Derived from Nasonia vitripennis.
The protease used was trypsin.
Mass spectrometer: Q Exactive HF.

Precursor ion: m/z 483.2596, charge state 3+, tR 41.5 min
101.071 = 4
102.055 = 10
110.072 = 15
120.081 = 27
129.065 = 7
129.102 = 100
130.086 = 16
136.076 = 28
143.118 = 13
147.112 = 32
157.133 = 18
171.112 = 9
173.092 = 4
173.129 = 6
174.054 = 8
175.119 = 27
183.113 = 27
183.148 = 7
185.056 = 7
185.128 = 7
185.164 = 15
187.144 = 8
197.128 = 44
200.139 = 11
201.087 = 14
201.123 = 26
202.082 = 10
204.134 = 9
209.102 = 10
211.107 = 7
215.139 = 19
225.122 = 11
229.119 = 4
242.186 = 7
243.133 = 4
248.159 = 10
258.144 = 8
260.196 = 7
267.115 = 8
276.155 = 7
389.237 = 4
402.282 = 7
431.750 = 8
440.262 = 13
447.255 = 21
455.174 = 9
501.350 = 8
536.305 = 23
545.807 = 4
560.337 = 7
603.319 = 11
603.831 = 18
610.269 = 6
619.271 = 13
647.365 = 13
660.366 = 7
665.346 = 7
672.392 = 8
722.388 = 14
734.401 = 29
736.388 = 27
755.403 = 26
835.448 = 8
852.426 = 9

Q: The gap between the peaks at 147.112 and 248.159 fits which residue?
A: The difference is 101.047, which corresponds to threonine (T), residue mass 101.048.

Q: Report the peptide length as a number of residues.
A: Number of residues: 13.

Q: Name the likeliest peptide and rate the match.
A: {"ELDDLKSSLAQTK": "99%"}

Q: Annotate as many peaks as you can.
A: 147.112: y1+; 248.159: y2+; 447.255: y4+; 560.337: y5+; 647.365: y6+; 734.401: y7+; 431.750: y8++; 545.807: y10++; 603.319: y11++; 243.133: b2+; 129.102: y1-H2O+; 130.086: y1-NH3+; 225.122: b2-H2O+; 455.174: b4-H2O+; 102.055: a1+; 215.139: a2+; 101.071: immonium Q